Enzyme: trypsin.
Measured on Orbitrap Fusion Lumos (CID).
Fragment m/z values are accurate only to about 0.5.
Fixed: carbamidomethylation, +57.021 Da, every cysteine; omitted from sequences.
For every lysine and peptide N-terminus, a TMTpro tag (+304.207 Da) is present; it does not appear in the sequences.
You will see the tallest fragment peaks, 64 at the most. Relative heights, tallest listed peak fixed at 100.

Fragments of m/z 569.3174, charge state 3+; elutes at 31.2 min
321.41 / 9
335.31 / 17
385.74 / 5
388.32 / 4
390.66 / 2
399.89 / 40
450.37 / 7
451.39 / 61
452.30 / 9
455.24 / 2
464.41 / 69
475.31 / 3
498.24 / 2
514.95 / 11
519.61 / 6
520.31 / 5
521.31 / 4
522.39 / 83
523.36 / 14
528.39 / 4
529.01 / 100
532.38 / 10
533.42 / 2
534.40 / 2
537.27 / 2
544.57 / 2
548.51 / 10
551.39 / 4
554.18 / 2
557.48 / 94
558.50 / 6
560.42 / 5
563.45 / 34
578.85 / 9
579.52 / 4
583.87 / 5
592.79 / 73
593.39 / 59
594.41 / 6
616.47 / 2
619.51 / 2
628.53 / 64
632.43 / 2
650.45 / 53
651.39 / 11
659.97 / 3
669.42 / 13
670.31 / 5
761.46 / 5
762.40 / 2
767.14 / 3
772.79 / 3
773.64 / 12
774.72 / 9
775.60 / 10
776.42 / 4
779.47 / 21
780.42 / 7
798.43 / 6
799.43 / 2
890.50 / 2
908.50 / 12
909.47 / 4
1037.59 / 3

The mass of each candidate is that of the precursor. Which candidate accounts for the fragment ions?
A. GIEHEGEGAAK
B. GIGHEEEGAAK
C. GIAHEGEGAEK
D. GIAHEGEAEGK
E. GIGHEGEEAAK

B

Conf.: 0.99
Explained peaks:
mz,ion
529.01,b7^2+
557.48,b8^2+
522.39,y2
592.79,b9^2+
464.41,b6^2+
628.53,b10^2+
451.39,y1
593.39,y3
650.45,y4
399.89,b5^2+
563.45,precursor-18^3+
779.47,y5
335.31,b4^2+
523.36,y2 M+1
669.42,b4
908.50,y6
548.51,b8-18^2+
532.38,b3
578.85,y8-18^2+
452.30,y1 M+1
798.43,b5
594.41,y3 M+1
670.31,b4 M+1
761.46,y5-18
475.31,b2
1037.59,y7
533.42,b3 M+1
890.50,y6-18
632.43,y4-18
799.43,b5 M+1
762.40,y5-18 M+1